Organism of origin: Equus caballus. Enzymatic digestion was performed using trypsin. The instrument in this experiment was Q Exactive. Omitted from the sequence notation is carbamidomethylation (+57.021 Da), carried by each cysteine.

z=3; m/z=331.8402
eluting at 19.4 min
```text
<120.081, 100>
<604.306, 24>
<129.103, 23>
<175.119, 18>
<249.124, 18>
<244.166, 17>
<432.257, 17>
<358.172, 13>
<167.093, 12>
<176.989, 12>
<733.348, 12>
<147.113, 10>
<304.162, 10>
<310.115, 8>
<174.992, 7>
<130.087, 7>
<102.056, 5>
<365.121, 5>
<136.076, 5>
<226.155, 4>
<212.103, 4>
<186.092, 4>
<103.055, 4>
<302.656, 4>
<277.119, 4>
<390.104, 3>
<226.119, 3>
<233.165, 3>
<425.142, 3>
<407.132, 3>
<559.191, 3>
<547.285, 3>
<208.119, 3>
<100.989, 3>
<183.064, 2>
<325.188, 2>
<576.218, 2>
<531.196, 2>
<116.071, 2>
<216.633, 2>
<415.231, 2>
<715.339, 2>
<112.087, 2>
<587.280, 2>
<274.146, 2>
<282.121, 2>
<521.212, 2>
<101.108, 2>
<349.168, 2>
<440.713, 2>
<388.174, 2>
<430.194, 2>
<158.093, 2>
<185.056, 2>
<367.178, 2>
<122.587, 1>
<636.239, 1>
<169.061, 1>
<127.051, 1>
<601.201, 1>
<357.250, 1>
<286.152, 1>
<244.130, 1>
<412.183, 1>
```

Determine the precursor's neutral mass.
A neutral mass of 992.499 Da follows from (m/z − 1.00728) × 3.

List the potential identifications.
LFEGDKER
Posterior probability: 99%
Runners-up: none

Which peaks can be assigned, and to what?
101.108 [K immonium]; 102.056 [E immonium]; 112.087 [R-17 immonium]; 120.081 [F immonium]; 158.093 [y1-17]; 175.119 [y1]; 208.119 [y3-17(2+)]; 216.633 [y3(2+)]; 233.165 [a2]; 244.130 [internal DK]; 249.124 [internal FE-28]; 274.146 [y4(2+)]; 277.119 [internal FE]; 286.152 [y2-18]; 302.656 [y5(2+)]; 304.162 [y2]; 358.172 [y6-18(2+)]; 367.178 [y6(2+)]; 415.231 [y3-17]; 430.194 [internal EGDK]; 432.257 [y3]; 440.713 [y7(2+)]; 547.285 [y4]; 587.280 [y5-17]; 604.306 [y5]; 715.339 [y6-18]; 733.348 [y6]